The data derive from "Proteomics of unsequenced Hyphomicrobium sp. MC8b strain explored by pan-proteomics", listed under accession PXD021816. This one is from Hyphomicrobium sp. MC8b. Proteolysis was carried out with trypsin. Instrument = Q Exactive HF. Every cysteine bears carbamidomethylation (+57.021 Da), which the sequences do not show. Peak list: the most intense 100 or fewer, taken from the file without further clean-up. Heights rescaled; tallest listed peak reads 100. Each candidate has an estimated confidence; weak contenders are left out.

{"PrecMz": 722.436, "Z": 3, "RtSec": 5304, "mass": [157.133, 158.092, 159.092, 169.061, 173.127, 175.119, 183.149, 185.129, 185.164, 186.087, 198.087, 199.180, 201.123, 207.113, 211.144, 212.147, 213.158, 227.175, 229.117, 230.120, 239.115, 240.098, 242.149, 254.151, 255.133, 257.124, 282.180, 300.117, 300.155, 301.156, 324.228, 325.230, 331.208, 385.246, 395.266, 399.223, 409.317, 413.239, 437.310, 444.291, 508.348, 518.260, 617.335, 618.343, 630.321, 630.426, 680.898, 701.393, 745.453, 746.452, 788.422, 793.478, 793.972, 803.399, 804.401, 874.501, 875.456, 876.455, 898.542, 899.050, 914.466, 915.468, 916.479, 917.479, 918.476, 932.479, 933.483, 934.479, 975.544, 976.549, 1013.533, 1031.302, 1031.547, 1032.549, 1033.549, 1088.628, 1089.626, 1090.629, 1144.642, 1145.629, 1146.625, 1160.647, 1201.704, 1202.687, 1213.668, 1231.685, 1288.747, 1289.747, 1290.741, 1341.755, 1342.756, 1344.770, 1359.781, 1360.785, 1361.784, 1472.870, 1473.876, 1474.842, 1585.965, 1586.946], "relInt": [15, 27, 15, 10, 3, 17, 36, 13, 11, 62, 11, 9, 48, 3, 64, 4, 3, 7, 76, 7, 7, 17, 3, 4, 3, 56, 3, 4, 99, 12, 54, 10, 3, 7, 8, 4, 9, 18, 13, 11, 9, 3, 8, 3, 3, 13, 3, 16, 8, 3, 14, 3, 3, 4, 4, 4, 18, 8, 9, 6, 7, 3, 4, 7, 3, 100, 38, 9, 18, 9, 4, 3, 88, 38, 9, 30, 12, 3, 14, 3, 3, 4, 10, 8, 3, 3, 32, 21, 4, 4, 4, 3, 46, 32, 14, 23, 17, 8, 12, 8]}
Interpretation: NAALPLLIASLLTEDRLTLK (very strong, 99%)
Calculated mass: 2164.2831 Da
Explained intensity: 39%
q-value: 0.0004
Precursor neutral mass: 2164.286 Da
Order not shown by the fragments: N1-A2, P5-L6, R16-K20
Peak labels: 158.092 a2, 169.061 b2-NH3, 186.087 b2, 239.115 b3-H2O, 240.098 b3-NH3, 257.124 b3, 282.180 ALP internal, 324.228 LPL internal, 325.230 LPL internal M+1, 385.246 LIAS internal, 395.266 ALPL internal, 437.310 LPLL internal, 508.348 PLLIA internal, 630.426 y5, 745.453 y6, 746.452 y6 M+1, 793.478 y14(2+), 874.501 y7, 898.542 y16(2+), 899.050 y16(2+) M+1, 975.544 y8, 976.549 y8 M+1, 1088.628 y9, 1089.626 y9 M+1, 1090.629 y9 M+2, 1201.704 y10, 1288.747 y11, 1289.747 y11 M+1, 1290.741 y11 M+2, 1341.755 y12-H2O, 1342.756 y12-NH3, 1359.781 y12, 1360.785 y12 M+1, 1361.784 y12 M+2, 1472.870 y13, 1473.876 y13 M+1, 1585.965 y14
Likely interfering peptide: DIAIVGSSGAELGVR, 2+, precursor 722.39. Ions: 175.119 y1, 229.117 b2, 300.155 b3, 331.208 y3, 413.239 b4, 444.291 y4, 701.393 y7, 788.422 y8, 875.456 y9, 932.479 y10, 1031.547 y11